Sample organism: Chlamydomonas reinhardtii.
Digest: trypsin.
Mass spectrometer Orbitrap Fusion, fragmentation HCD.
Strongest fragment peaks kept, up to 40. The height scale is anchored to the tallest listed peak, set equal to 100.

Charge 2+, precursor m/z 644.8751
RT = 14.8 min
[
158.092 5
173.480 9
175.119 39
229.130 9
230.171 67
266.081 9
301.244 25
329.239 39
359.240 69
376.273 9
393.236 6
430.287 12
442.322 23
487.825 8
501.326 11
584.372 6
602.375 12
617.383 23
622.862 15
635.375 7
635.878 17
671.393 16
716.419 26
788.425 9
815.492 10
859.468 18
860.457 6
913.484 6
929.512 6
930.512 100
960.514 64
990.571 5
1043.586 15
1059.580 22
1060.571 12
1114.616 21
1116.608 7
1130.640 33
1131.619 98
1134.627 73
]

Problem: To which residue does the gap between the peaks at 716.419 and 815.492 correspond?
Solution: The spacing of 99.073 matches valine (V), whose residue mass is 99.068.

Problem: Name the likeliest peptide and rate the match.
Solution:
- (tmt)-VTATNVDIAR, confident, 99%

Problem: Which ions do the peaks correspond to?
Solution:
- b_7, 930.51
- y_3, 359.24
- tag ion, 230.17
- y_9, 960.51
- y_1, 175.12
- b_1, 329.24
- b_5, 716.42
- a_1, 301.24
- b_9, 1114.62
- y_8, 859.47
- prec-18^2, 635.88
- b_8, 1043.59
- b_4, 602.38
- b_2, 430.29
- b_3, 501.33
- b_6, 815.49
- y_2-17, 229.13
- y_7, 788.43
- b_7-17, 913.48
- b_4-18, 584.37
- y_1-17, 158.09

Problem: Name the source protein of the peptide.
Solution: Proteasome subunit alpha type (CHLRE_17g724350v5, A8J6K9), residues 212 to 221.

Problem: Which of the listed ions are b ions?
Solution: b1, b2, b3, b4, b5, b6, b7, b8 and b9.